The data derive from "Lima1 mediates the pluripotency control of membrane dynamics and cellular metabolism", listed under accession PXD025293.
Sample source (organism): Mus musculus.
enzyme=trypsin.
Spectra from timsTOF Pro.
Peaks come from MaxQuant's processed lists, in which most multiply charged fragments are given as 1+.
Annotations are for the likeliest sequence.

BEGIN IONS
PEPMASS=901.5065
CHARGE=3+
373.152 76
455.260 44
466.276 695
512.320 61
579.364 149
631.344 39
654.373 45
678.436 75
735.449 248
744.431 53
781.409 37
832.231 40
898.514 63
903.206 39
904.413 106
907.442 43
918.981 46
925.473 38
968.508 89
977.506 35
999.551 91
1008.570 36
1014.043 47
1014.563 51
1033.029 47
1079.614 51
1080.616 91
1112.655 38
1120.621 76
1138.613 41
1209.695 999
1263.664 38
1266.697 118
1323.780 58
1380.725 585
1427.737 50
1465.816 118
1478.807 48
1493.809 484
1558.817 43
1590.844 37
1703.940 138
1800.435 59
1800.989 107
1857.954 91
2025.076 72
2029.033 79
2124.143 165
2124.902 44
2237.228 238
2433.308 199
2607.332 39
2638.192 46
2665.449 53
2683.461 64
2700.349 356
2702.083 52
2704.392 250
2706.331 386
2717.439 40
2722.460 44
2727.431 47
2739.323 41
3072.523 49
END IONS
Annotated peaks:
y4 466.276
y5 579.364
y6 678.436
y7 735.449
y8 898.514
y9 999.551
y10 1112.655
y11 1209.695
b4 512.320
b9^2+ 455.260
b10 1008.570
b11 1079.614
b13 1380.725
b14 1493.809
b15 1590.844
b16 1703.940
b19 2025.076
b20 2124.143
b21 2237.228
a14 1465.816
int(AWD) 373.152
int(PITYGV) 631.344
Assignment: LELRPGSGVVAWDIPITYGVLPPPR
Reliability: high
Modifications: none; Molecular formula: C127H200N32O33; Calculated mass: 2701.4956 Da; Precursor error: +0.8 ppm; Bond coverage: 13 of 24; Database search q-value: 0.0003; Source protein: Host cell factor 1 (Hcfc1, Q61191); Protein positions: 176-200; Specificity: one end was not made by the enzyme